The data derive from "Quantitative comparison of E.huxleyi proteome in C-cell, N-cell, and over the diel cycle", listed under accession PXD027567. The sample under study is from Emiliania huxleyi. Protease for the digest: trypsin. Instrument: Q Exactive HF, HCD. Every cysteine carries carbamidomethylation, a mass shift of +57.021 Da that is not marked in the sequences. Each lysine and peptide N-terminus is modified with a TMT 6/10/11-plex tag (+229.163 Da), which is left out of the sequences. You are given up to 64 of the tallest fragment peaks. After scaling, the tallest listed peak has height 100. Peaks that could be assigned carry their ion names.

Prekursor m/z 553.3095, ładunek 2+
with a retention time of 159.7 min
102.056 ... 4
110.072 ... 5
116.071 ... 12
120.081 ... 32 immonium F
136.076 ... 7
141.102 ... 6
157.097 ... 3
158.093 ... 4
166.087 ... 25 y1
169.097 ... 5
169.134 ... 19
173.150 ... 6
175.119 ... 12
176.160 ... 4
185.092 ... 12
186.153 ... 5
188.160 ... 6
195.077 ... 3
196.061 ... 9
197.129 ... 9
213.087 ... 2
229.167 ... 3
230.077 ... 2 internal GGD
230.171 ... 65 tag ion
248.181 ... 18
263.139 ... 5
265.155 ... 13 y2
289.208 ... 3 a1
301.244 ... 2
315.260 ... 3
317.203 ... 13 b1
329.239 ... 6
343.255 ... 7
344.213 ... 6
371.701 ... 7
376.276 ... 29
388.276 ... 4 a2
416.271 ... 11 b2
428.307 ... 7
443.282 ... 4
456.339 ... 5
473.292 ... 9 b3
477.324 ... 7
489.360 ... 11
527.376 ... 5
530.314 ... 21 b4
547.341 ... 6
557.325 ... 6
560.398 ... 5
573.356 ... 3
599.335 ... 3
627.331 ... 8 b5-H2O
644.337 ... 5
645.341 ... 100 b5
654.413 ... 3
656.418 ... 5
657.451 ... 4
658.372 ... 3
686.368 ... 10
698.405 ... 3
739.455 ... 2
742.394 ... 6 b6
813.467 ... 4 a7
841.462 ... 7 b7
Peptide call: SVGGDPVVF
Match probability: 0.99
Modifications: only the fixed ones; Calculated monoisotopic mass: 1104.6018 Da; Precursor error: +2.4 ppm; Intensity explained: 51%; Bonds covered: 8 of 8; Termini: one end was not made by the enzyme